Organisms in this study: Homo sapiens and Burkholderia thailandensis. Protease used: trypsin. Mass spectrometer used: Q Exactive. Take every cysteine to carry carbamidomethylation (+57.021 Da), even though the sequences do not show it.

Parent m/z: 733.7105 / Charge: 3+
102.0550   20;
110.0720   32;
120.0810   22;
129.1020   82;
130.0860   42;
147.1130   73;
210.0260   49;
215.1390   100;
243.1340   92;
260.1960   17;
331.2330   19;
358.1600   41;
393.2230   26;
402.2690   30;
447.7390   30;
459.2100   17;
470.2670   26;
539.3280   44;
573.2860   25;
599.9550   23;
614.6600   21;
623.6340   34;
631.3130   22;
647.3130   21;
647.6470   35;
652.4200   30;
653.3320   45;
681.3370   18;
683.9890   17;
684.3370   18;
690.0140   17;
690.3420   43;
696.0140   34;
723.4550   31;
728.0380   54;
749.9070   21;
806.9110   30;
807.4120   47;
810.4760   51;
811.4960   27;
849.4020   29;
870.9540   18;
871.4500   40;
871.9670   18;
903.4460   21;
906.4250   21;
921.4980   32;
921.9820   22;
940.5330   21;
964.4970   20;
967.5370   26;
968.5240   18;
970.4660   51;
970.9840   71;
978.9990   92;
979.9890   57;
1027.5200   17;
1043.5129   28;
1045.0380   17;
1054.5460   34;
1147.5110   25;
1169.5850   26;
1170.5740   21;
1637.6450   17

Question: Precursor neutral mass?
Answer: 2198.110 Da, from (m/z − 1.00728) × 3.

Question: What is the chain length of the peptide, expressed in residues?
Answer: 20 residues.

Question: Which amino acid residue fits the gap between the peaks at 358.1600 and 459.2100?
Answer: Spacing 101.0500 -> threonine (T), residue mass 101.0477.

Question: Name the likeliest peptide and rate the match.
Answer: IEDTKDLSKDDESALHAAIK
How sure: secure
Not ruled out: nothing close

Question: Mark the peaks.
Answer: y1 +K = 147.1130, y2 +I = 260.1960, y3 +A = 331.2330, y4 +A = 402.2690, y5 +H = 539.3280, y6 +L = 652.4200, y7 +A = 723.4550, y8 +S = 810.4760, y9²⁺ +E = 470.2670, y10 +D = 1054.5460, y11 +D = 1169.5850, y15²⁺ = 806.9110, y16²⁺ +K = 870.9540, y17²⁺ +T = 921.4980, y17³⁺ = 614.6600, y18²⁺ +D = 978.9990, y19²⁺ +E = 1043.5129, y19³⁺ = 696.0140, b2 +IE = 243.1340, b3 +D = 358.1600, b4 +T = 459.2100, b10²⁺ = 573.2860, b18²⁺ = 970.4660, y1-H2O = 129.1020, y1-NH3 = 130.0860, y13-NH3²⁺ = 684.3370, a2 = 215.1390, precursor-NH3³⁺ = 728.0380, internal-ALHA = 393.2230, immonium E = 102.0550, immonium H = 110.0720, y15²⁺ 13C = 807.4120